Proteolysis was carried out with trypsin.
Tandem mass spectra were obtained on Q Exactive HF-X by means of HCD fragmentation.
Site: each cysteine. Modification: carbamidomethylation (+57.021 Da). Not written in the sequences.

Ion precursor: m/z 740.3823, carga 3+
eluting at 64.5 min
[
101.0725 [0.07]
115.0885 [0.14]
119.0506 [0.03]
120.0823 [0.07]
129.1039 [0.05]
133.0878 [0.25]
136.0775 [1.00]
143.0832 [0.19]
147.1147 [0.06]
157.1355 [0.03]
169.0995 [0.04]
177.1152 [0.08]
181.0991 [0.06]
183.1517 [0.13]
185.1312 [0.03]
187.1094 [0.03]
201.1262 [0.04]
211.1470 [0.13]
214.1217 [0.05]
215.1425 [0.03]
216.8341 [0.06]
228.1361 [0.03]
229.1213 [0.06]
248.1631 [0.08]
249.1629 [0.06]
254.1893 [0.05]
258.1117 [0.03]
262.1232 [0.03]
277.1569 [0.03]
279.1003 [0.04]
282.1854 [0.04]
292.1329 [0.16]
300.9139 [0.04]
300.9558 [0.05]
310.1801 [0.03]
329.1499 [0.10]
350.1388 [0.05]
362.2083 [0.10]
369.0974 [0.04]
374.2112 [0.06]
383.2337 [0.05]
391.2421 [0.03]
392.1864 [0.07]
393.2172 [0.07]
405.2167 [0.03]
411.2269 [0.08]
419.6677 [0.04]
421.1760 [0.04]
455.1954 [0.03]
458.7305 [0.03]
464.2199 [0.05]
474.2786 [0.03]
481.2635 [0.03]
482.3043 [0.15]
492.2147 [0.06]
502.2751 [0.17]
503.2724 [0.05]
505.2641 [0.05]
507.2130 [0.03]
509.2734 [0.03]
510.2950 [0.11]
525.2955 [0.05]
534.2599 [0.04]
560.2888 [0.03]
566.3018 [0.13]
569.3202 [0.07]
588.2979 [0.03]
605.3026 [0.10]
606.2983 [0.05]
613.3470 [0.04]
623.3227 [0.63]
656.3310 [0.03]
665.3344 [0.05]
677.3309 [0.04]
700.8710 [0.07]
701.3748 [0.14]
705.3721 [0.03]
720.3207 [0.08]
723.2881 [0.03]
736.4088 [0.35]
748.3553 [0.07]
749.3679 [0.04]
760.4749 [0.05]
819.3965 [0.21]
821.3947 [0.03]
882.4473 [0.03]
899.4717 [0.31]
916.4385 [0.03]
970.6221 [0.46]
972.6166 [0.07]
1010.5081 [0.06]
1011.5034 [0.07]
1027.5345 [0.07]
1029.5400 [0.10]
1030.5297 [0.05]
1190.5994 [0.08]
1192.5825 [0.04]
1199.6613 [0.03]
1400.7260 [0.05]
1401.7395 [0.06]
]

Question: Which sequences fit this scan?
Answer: AAADYLDVPLYQYLGGFNTK (confident)

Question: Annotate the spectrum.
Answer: immonium Q (101.0725); a2 (115.0885); immonium F (120.0823); y1-H2O (129.1039); immonium Y (136.0775); b2 (143.0832); y1 (147.1147); int PL-CO (183.1517); int LD-CO (201.1262); int PL (211.1470); b3 (214.1217); int LGG (228.1361); int LD (229.1213); y2 (248.1631); int YL-CO (249.1629); int AAD (258.1117); int FN (262.1232); int YL (277.1569); int DY (279.1003); int YQ (292.1329); b4 (329.1499); int ADY (350.1388); y3 (362.2083); int PLY (374.2112); int DYL (392.1864); int LYQ (405.2167); int AADY (421.1760); int YQY (455.1954); a5 (464.2199); b5 (492.2147); int PLYQ (502.2751); y9-H2O^2+ (505.2641); int DYLD (507.2130); y4 (509.2734); y5 (566.3018); b6 (605.3026); y6-NH3 (606.2983); y6 (623.3227); int PLYQY (665.3344); y12^2+ (700.8710); b7 (720.3207); y7 (736.4088); b8 (819.3965); y8-NH3 (882.4473); y8 (899.4717); y9-NH3 (1010.5081); y9-NH3 iso1 (1011.5034); y9 (1027.5345); b10 (1029.5400); y18-NH3^2+ (1030.5297); y10 (1190.5994); y12 (1400.7260); y12 iso1 (1401.7395)

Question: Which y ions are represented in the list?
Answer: y1, y2, y3, y4, y5, y6, y7, y8, y9, y10 and y12.

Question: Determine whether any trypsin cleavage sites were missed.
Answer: Missed sites: 0.